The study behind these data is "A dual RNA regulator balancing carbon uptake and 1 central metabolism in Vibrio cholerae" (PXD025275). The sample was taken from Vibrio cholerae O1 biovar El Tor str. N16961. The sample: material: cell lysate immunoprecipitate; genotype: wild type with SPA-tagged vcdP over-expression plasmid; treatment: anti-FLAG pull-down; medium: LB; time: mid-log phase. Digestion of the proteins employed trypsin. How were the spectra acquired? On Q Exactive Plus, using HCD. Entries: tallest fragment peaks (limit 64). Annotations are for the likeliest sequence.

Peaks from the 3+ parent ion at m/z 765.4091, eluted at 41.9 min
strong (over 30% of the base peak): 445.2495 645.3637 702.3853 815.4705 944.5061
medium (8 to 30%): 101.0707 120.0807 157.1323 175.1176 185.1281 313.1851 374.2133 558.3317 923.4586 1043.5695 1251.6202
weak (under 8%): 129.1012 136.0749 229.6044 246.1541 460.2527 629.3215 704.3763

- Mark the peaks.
  y1 +R (175.12) | y2 +A (246.15) | y3 +Q (374.21) | y4 +A (445.25) | y5 +L (558.33) | y6 +S (645.36) | y7 +G (702.39) | y8 +L (815.47) | y9 +E (944.51) | y10 +V (1043.57) | b2 +AI (185.13) | b3 +Q (313.19) | b4 +F (460.25) | b8 (923.46) | b11 +SQL (1251.62) | a2 (157.13) | imm Q (101.07) | imm F (120.08) | imm Y (136.07)

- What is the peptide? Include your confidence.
  - AIQFYTQASQLVELGSLAQAR (confidence 0.99)

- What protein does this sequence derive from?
  Putative beta-barrel assembly-enhancing protease (VC_2164, Q9KQ40), residues 445 to 465.

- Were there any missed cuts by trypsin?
  No site was missed.